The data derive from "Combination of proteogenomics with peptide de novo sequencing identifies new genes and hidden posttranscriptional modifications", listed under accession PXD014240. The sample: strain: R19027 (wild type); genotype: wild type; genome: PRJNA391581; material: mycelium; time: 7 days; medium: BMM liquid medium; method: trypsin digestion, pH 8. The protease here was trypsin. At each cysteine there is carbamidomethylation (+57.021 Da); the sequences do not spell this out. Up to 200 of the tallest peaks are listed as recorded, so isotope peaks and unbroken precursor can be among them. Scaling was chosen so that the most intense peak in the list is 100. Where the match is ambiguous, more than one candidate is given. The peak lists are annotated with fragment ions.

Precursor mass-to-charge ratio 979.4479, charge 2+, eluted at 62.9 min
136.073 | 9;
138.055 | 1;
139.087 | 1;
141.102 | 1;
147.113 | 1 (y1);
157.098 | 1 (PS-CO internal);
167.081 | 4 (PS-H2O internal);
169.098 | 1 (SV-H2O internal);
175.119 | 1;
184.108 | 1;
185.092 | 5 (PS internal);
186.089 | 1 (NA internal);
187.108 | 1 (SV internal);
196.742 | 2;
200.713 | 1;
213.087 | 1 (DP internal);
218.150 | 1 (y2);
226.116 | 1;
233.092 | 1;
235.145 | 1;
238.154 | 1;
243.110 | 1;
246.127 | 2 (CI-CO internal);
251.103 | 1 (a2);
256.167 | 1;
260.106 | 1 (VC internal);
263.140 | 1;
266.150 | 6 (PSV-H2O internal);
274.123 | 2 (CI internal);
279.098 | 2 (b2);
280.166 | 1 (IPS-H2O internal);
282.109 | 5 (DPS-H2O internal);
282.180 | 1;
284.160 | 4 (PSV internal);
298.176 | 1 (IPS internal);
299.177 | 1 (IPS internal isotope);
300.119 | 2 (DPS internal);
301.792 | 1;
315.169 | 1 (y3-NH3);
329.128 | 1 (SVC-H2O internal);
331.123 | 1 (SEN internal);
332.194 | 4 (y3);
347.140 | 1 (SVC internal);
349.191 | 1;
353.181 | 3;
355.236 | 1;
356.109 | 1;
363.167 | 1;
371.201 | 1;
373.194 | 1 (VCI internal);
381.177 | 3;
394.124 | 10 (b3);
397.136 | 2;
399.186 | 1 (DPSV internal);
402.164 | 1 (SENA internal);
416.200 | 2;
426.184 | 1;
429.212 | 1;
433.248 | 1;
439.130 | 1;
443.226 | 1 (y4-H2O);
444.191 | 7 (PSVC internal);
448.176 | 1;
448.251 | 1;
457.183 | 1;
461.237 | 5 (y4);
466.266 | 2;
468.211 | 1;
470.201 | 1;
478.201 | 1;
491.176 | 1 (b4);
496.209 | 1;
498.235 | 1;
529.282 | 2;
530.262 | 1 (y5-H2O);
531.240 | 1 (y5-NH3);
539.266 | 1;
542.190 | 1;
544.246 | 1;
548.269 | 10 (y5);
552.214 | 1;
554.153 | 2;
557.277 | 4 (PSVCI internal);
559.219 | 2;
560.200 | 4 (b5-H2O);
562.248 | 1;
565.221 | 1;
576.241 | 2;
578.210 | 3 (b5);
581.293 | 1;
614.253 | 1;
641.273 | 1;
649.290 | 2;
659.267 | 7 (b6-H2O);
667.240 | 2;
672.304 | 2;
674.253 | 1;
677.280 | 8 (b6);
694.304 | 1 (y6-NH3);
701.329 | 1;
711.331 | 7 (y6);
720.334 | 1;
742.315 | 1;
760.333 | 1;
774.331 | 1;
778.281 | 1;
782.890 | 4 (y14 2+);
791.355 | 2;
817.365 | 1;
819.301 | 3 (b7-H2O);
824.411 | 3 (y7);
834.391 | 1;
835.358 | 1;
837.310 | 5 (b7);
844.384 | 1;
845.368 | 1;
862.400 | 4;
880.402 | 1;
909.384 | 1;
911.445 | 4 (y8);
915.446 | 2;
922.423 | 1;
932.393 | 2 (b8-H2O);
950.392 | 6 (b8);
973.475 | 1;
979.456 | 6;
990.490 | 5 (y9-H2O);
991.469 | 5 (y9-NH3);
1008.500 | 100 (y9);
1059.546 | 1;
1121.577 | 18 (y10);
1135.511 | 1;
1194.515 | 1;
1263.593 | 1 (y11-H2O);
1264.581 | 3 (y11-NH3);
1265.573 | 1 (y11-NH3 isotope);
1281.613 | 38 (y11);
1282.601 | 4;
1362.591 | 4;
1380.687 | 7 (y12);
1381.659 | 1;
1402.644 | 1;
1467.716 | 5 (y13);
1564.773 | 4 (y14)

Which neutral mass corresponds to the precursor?
(m/z − 1.00728) × 2 = 1956.881 Da.

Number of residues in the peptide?
Residues: 17.

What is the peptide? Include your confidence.
YDDPSVCIPSLYSENAK
Posterior probability: 0.99
Lower-ranked matches: none